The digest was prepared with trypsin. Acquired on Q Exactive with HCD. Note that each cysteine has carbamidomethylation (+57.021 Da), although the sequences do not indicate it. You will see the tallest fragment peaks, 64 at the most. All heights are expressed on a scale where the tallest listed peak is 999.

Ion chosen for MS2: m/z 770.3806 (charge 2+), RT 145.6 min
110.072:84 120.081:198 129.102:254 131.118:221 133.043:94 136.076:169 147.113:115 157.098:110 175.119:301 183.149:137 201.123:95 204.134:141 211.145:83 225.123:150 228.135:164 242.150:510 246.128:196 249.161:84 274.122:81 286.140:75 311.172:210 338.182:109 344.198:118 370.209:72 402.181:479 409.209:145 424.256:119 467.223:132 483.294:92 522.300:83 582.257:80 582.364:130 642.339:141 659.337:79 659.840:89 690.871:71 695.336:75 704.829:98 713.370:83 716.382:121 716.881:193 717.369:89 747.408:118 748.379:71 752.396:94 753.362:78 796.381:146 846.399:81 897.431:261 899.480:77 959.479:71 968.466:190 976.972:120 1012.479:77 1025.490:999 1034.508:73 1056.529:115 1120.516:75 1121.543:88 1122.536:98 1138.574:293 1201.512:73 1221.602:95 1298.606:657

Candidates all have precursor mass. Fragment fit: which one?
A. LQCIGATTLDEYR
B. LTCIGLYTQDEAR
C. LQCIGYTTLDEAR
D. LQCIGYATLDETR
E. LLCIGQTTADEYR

A, sequence LQCIGATTLDEYR.

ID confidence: 99%
Assigned peaks: 133.043 (imm(C(cam))) | 136.076 (imm(Y)) | 175.119 (y1) | 225.123 (b2-NH3) | 242.150 (b2) | 246.128 (internal CI-CO) | 274.122 (internal CI) | 338.182 (y2) | 402.181 (b3) | 467.223 (y3) | 582.257 (y4) | 695.336 (y5) | 704.829 (y12-H2O²⁺) | 796.381 (y6) | 897.431 (y7) | 968.466 (y8) | 1025.490 (y9) | 1121.543 (y10-NH3) | 1138.574 (y10) | 1298.606 (y11)